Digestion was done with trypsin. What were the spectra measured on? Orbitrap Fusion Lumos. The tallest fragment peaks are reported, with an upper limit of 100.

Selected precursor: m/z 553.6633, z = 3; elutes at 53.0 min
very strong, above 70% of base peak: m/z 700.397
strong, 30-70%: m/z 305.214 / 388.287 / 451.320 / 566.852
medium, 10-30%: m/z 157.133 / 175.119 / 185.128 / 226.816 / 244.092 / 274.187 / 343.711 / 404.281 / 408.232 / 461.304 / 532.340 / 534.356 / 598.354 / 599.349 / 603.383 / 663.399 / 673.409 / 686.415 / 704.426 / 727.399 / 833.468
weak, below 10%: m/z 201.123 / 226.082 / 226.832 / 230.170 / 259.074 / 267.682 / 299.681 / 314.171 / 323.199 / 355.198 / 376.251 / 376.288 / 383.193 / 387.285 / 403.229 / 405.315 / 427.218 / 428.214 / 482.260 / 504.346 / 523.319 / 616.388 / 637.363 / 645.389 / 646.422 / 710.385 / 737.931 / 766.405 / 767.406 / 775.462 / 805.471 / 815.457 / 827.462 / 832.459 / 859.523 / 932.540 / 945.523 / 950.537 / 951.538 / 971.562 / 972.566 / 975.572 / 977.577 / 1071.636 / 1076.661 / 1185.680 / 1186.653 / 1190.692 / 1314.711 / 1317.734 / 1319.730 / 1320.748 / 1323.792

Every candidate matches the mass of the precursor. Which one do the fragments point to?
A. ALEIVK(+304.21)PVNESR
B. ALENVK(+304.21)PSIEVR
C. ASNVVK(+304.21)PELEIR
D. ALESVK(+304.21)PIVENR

It is B, ALENVK(+304.21)PSIEVR.

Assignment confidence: 99%
Labelled peaks: {"157.133": "a_2", "175.119": "y_1", "185.128": "b_2", "274.187": "y_2", "305.214": "tag ion", "314.171": "b_3", "403.229": "y_3", "427.218": "int. PSIE", "428.214": "b_4", "566.852": "y_7²⁺", "616.388": "y_8²⁺", "646.422": "int. NVK(+304.21)", "673.409": "y_9²⁺", "700.397": "y_6", "737.931": "y_10²⁺", "775.462": "int. ENVK(+304.21)"}